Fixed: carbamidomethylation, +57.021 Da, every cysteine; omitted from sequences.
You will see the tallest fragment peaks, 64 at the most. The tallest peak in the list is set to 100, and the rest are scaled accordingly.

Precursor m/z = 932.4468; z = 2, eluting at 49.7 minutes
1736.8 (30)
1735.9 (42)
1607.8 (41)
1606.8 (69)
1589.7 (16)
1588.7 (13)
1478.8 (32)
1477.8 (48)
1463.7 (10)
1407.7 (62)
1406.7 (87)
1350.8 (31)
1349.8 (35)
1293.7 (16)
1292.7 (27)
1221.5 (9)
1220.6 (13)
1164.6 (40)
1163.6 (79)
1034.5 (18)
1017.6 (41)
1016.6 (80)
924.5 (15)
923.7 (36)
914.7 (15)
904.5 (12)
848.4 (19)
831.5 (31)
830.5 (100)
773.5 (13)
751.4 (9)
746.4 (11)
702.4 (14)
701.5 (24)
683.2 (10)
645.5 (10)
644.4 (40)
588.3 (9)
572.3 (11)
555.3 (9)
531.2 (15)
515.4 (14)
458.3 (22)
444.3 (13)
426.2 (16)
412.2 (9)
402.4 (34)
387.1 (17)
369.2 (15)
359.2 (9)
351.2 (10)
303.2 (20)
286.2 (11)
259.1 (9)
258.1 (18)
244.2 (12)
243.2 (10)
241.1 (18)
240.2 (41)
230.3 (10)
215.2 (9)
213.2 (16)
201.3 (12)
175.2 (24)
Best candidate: KEEAGGEFWGELEVQR (confidence 99%)
Mods: none; Calculated mass: 1862.8799 Da; Precursor mass error: -0.5 ppm; From protein: Ryanodine receptor 1 (RYR1, P21817); Organism: Homo sapiens; Observed mass: 1862.879 Da; Residues whose order the peaks leave open: none
Fragment matches: y_1 at 175.2, a_2 at 230.3, b_2-H2O at 240.2, b_2 at 258.1, y_2-NH3 at 286.2, y_2 at 303.2, a_3 at 359.2, b_3-H2O at 369.2, b_3 at 387.1, y_3 at 402.4, b_4 at 458.3, b_5 at 515.4, y_4 at 531.2, b_6-NH3 at 555.3, b_6 at 572.3, y_5 at 644.4, y_5 isotope at 645.5, b_7-H2O at 683.2, b_7 at 701.5, b_7 isotope at 702.4, y_6 at 773.5, y_7 at 830.5, y_7 isotope at 831.5, b_8 at 848.4, precursor-H2O++ at 923.7, y_8 at 1016.6, y_8 isotope at 1017.6, b_9 at 1034.5, y_9 at 1163.6, y_9 isotope at 1164.6, b_11 at 1220.6, b_11 isotope at 1221.5, y_10 at 1292.7, y_10 isotope at 1293.7, y_11 at 1349.8, y_11 isotope at 1350.8, y_12 at 1406.7, y_12 isotope at 1407.7, y_13 at 1477.8, y_13 isotope at 1478.8, y_14-H2O at 1588.7, y_14-NH3 at 1589.7, y_14 at 1606.8, y_14 isotope at 1607.8, y_15 at 1735.9, y_15 isotope at 1736.8

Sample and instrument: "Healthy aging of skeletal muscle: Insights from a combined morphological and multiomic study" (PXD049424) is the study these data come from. Sample origin: Homo sapiens. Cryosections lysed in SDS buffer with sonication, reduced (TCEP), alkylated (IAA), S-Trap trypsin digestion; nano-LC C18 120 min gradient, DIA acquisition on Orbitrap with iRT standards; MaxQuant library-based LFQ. Conditions of this sample: material: skeletal muscle biopsy; clinical group: healthy (no neuromuscular disorder); extract: whole tissue protein lysate, tryptic digest. Proteins were digested with trypsin. Instrument used: Orbitrap Fusion Lumos. Fragmentation used: HCD. MS2 resolution: low (0.5 m/z tolerance).